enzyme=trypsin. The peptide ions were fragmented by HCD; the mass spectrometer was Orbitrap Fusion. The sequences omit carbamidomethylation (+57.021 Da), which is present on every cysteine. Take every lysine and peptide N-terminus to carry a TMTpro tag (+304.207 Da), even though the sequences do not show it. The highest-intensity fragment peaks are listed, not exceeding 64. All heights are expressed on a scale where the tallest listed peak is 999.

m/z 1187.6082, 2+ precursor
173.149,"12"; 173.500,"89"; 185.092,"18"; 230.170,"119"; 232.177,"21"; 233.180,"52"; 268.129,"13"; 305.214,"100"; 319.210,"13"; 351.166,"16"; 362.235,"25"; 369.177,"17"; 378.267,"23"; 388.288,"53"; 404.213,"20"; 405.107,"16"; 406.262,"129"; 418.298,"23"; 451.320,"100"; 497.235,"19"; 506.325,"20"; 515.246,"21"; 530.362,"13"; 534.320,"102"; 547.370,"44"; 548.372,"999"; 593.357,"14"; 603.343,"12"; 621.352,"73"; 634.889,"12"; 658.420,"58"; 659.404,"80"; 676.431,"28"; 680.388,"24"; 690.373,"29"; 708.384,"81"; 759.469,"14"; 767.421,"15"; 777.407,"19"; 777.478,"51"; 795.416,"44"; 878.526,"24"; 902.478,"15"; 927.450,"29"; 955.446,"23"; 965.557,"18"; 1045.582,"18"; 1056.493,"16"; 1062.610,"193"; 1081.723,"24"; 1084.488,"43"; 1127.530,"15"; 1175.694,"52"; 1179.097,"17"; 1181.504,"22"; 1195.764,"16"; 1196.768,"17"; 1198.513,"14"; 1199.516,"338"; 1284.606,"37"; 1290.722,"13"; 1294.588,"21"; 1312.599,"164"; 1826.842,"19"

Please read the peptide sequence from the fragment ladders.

Precursor record: m/z 1187.6082 | charge 2+ | neutral mass 2373.202 Da.

Start at 19.018 (water plus a proton) and follow the y series from the C-terminus:
y1 451.320: +432.302 = K(+304.21)
y2 548.372: +97.052 = P
y3 676.431: +128.059 = Q
y4 777.478: +101.047 = T
y5 878.526: +101.048 = T
y6 965.557: +87.031 = S
y7 1062.610: +97.053 = P
y8 1175.694: +113.084 = L/I
y9 1290.722: +115.028 = D
Last y ion to whole peptide (MH+): 1083.49 = an unread stretch

b series, reading in from the N-terminus, initial value a proton (1.007):
b1 406.262: +405.255 = T with the terminal +304.21
b2 534.320: +128.058 = Q
b3 621.352: +87.032 = S
b4 708.384: +87.032 = S
b5 795.416: +87.032 = S
b6 955.446: +160.030 = C(+57.02)
b7 1084.488: +129.042 = E
b8 1199.516: +115.028 = D
b9 1312.599: +113.083 = L/I
b 1826.842: +514.243 = an unread stretch
Final b -> MH+ less water: 529.36 = tentatively K(+304.21) + P, order unknown

TQSSSCEDLPSTTQPK matches; calculated mass 2373.198 Da. Telling L from I takes more than these masses.

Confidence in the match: secure
Ions assigned: y2 (548.372), b8 (1199.516), y7 (1062.610), b9 (1312.599), b1 (406.262), b2 (534.320), y1 (451.320), tag ion (305.214), b4 (708.384), y3-NH3 (659.404), b3 (621.352), y3-H2O (658.420), y8 (1175.694), y4 (777.478), b5 (795.416), b7 (1084.488), a9 (1284.606), a6 (927.450), b4-H2O (690.373), y3 (676.431), y5 (878.526), a4 (680.388), b6 (955.446), a1 (378.267), b8-H2O (1181.504), b9-H2O (1294.588), int(PSTTQ) (515.246), a2 (506.325), b5-H2O (777.407), b14 (1826.842), int(PS) (185.092), y6 (965.557), y7-NH3 (1045.582), precursor-NH3 2+ (1179.097), int(CED) (405.107), a7 (1056.493), a5 (767.421), y4-H2O (759.469), a3 (593.357), y2-H2O (530.362), y9 (1290.722), b3-H2O (603.343)